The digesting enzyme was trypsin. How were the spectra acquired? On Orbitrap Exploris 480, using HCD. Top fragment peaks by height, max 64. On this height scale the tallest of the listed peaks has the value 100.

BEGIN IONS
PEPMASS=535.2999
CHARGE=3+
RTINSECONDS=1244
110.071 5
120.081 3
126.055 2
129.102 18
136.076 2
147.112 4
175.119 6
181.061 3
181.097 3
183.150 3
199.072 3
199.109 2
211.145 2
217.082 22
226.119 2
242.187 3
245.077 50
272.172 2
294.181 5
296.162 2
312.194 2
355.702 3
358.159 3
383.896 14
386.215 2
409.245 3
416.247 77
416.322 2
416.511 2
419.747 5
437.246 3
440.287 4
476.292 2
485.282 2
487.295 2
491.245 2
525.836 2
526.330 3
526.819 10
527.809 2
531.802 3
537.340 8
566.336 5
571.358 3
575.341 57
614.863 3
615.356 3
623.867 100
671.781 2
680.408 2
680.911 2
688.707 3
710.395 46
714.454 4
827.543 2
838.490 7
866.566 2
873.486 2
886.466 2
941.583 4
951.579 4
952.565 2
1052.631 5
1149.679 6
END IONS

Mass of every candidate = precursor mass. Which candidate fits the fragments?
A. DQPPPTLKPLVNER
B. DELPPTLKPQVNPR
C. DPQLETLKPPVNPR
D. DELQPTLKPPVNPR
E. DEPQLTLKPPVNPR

The answer is B, DELPPTLKPQVNPR.

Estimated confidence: confident, 99%
What each peak is: 175.119 is y1; 181.097 is int PT-H2O; 183.150 is int LP-CO; 199.109 is int PT; 211.145 is int LP; 217.082 is a2; 226.119 is int PQ; 242.187 is int LK; 245.077 is b2; 272.172 is y2; 294.181 is int PTL-H2O; 296.162 is int PPT; 312.194 is int PTL; 355.702 is y6^2; 358.159 is b3; 386.215 is y3; 409.245 is int LPPT; 416.247 is y11^3; 419.747 is y7^2; 440.287 is int PTLK; 476.292 is y8^2; 485.282 is y4; 526.819 is y9^2; 537.340 is int PPTLK; 566.336 is y10-H2O^2; 575.341 is y10^2; 614.863 is y11-H2O^2; 615.356 is y11-NH3^2; 623.867 is y11^2; 680.408 is y12^2; 680.911 is y12^2 isotope; 710.395 is y6; 838.490 is y7; 951.579 is y8; 1052.631 is y9; 1149.679 is y10